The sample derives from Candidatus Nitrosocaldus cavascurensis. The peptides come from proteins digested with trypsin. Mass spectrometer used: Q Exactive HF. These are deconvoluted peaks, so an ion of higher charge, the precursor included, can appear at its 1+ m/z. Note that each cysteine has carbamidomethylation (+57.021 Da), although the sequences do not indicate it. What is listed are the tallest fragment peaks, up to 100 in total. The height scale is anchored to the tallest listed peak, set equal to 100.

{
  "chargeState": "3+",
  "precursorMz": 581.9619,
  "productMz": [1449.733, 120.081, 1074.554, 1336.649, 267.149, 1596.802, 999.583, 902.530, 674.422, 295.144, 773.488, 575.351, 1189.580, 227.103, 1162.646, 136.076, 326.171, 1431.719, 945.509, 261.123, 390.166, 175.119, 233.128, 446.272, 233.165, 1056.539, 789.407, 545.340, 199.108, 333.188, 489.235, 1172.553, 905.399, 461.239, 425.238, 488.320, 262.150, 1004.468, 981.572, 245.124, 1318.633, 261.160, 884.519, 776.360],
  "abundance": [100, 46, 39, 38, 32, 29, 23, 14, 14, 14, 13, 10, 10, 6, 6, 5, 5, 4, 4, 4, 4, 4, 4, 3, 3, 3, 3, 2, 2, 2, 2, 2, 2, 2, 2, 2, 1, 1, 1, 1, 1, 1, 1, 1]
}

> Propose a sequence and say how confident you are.
FFLFDERDEVLASR
Conf.: 0.99

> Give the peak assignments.
120.081 -> imm. F; 175.119 -> y1; 233.165 -> int FL-CO; 245.124 -> y2-NH3; 261.160 -> int FL; 262.150 -> y2; 267.149 -> a2; 295.144 -> b2; 333.188 -> y3; 446.272 -> y4; 545.340 -> y5; 789.407 -> y7; 945.509 -> y8; 1056.539 -> y9-H2O; 1074.554 -> y9; 1172.553 -> y10-NH3; 1189.580 -> y10; 1318.633 -> y11-H2O; 1336.649 -> y11; 1431.719 -> y12-H2O; 1449.733 -> y12; 1596.802 -> y13